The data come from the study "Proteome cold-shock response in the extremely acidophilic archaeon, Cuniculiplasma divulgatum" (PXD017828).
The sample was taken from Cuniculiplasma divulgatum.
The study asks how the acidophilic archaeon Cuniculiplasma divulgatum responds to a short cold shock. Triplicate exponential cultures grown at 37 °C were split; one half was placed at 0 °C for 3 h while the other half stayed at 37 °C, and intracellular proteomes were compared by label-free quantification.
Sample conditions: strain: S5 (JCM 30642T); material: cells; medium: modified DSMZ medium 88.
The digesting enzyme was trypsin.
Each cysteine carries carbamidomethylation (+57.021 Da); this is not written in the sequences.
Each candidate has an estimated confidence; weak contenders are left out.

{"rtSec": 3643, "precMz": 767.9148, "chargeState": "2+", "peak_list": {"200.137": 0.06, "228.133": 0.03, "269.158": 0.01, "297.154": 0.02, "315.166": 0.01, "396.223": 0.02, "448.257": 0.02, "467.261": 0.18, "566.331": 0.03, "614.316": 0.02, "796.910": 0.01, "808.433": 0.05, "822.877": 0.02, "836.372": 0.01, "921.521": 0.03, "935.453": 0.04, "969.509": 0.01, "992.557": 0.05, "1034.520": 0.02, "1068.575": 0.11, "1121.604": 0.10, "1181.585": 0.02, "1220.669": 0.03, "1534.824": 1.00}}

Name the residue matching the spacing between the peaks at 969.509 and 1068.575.
The peaks are 99.066 apart, matching valine (V) with residue mass 99.068.

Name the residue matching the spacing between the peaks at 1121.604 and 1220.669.
The gap amounts to 99.065; the matching residue is valine (V) at residue mass 99.068.

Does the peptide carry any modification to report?
No, none to report.

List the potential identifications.
NISVEAINQVPTHL (confidence 99%)

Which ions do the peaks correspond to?
200.137	a2
228.133	b2
269.158	y2
297.154	b3-18
315.166	b3
396.223	b4-18
467.261	y4
566.331	y5
614.316	b6
808.433	y7
921.521	y8
969.509	b9
992.557	y9
1068.575	b10
1121.604	y10
1220.669	y11
1534.824	prec